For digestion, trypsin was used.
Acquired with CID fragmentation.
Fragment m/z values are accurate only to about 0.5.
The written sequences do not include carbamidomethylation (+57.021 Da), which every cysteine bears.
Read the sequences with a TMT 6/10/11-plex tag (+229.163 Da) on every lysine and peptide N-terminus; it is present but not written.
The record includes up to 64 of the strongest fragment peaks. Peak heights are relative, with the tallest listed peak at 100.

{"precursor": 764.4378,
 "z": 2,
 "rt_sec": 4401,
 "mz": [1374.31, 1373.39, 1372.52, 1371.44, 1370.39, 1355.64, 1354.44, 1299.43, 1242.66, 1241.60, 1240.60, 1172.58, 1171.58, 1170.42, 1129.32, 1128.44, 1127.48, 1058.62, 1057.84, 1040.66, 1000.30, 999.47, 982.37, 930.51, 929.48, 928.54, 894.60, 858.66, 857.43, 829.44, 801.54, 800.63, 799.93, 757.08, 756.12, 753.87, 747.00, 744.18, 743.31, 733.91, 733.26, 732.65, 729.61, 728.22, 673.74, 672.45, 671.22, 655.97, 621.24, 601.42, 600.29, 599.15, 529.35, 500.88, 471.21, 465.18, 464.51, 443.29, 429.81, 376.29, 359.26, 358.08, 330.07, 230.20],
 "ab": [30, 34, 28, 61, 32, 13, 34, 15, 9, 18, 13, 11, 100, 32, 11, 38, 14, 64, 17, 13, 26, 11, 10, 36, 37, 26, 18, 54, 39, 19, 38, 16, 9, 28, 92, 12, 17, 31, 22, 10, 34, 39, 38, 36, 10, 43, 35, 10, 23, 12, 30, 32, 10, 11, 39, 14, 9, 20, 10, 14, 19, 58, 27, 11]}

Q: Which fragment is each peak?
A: 600.29 = y5, 671.22 = y6 +A, 929.48 = y8 +EE, 465.18 = y8++, 1170.42 = y10 +LQ, 358.08 = b1 +Q, 471.21 = b2 +L, 599.15 = b3 +Q, 728.22 = b4 +E, 857.43 = b5 +E, 928.54 = b6 +A, 999.47 = b7 +A, 1127.48 = b8 +Q, 1240.60 = b9 +L, 982.37 = b7-NH3, 330.07 = a1, 443.29 = a2, 529.35 = y4 or y9++, 756.12 = parent-NH3++, 359.26 = b1 M+1, 601.42 = y5 M+1

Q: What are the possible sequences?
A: {"QLQEEAAQLIR": 0.99}

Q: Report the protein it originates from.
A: Leucine zipper putative tumor suppressor 3 (Lzts3, A2AHG0, Mus musculus), residues 429 to 439.

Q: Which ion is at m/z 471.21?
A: m/z 471.21 is identified as b2, representing the first 2 residues (QL), charge 1+.

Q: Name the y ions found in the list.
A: y5, y6, y8 and y10.